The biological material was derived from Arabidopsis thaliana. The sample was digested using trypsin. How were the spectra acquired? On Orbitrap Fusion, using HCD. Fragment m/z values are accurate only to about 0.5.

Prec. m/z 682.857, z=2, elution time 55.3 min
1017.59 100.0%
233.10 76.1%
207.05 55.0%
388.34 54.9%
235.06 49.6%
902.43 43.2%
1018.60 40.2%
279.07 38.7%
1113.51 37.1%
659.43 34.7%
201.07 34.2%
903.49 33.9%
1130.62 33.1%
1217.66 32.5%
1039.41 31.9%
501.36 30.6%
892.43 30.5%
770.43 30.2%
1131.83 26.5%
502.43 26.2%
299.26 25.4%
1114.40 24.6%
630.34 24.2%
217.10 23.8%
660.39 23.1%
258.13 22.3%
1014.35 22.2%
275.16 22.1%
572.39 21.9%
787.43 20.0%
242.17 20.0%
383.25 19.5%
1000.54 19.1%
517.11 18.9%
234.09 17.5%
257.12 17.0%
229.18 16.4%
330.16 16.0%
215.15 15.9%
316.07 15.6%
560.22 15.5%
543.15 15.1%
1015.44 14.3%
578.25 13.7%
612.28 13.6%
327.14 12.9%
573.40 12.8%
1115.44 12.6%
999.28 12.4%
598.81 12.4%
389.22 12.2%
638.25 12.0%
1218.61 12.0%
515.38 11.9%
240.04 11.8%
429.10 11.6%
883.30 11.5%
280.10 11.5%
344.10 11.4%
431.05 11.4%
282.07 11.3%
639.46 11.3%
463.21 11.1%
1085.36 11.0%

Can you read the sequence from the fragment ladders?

Since the precursor at m/z 682.857 has charge 2+, its neutral mass is 1363.699 Da.

The y ions, taken from the C-terminus, build up from water plus a proton (19.018):
y2 275.16: +256.14 = possibly K/Q + K/Q
y3 388.34: +113.18 = L/I
y4 501.36: +113.02 = L/I
y5 572.39: +71.03 = A
y6 659.43: +87.04 = S
y7 787.43: +128.00 = K/Q
y8 902.43: +115.00 = D
y9 1017.59: +115.16 = D
y10 1130.62: +113.03 = L/I
y11 1217.66: +87.04 = S
Between the last y ion and the whole peptide (MH+): 147.05 = F

b fragments, read from the N-terminus, starting with one proton (1.007):
b? 235.06: +234.05 = a gap, left open
b? 463.21: +228.15 = a gap (could be D + L/I, or E + V, or M + P, or N + N, in either order)
b? 578.25: +115.04 = D

Partial sequence: FSLDD(K/Q)SALL[256.14]. Any L could be I.

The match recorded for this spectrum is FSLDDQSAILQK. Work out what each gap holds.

256.14: QK, 256.154 by calculation
Its calculated mass is 1363.698 Da, and the precursor gives 1363.699.

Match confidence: secure, 99%
Fragment annotation: {"207.05": "a2", "217.10": "b2-H2O", "235.06": "b2", "257.12": "y2-H2O", "258.13": "y2-NH3", "275.16": "y2", "330.16": "b3-H2O", "388.34": "y3", "389.22": "y3 13C", "463.21": "b4", "501.36": "y4", "560.22": "b5-H2O", "572.39": "y5", "578.25": "b5", "659.43": "y6", "787.43": "y7", "902.43": "y8", "1000.54": "y9-NH3", "1017.59": "y9", "1018.60": "y9 13C", "1130.62": "y10", "1217.66": "y11"}